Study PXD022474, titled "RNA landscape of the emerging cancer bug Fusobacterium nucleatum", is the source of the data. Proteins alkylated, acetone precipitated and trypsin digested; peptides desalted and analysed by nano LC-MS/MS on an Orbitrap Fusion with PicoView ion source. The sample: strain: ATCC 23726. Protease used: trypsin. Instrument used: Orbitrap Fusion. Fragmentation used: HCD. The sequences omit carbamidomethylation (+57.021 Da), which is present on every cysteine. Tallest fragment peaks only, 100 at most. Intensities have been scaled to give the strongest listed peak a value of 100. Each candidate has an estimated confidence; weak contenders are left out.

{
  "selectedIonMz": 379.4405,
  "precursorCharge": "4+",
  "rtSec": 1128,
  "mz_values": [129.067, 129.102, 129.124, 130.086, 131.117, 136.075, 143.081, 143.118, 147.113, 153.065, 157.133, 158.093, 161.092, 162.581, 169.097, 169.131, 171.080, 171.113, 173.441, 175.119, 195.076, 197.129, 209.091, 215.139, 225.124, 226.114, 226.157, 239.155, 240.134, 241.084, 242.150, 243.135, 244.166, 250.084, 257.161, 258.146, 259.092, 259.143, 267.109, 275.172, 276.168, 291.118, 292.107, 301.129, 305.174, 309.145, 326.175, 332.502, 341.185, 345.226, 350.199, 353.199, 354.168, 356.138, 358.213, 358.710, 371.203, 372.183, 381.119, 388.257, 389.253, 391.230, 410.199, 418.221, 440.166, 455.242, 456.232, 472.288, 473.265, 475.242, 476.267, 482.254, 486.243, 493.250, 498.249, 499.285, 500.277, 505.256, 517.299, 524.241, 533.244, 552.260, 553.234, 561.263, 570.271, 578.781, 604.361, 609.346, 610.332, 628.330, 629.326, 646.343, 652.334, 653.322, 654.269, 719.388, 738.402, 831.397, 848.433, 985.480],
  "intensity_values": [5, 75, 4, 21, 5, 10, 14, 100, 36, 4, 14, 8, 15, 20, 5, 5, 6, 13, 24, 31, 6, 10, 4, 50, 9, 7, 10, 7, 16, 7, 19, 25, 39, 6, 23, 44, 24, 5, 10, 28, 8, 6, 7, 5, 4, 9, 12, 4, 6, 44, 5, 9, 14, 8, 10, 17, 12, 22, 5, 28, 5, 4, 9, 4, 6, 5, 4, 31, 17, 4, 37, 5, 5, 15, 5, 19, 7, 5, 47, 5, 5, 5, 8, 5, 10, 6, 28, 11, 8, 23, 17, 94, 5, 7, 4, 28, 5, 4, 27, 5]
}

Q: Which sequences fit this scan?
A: GLSTGNHEDKMGIR (99%)

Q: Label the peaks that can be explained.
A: a(2) (143.118), y(1)-NH3 (158.093), b(2) (171.113), y(1) (175.119), b(3)-H2O (240.134), b(3) (258.146), b(4)-H2O (341.185), y(3) (345.226), y(4) (476.267), y(8)(2+) (493.250), y(10)-NH3(2+) (570.271), y(10)(2+) (578.781), y(5) (604.361), y(6) (719.388), y(7)-NH3 (831.397), y(7) (848.433), y(8) (985.480)

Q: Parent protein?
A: Acyl-CoA dehydrogenase, C-terminal domain protein (acdA, D5REL3), residues 190 to 203.

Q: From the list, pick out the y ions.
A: y1, y3, y4, y5, y6, y7, y8 and y10.

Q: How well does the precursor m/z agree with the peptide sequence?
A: Calculated m/z: 379.4400; error: +1.4 ppm.

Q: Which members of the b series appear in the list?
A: b2 and b3.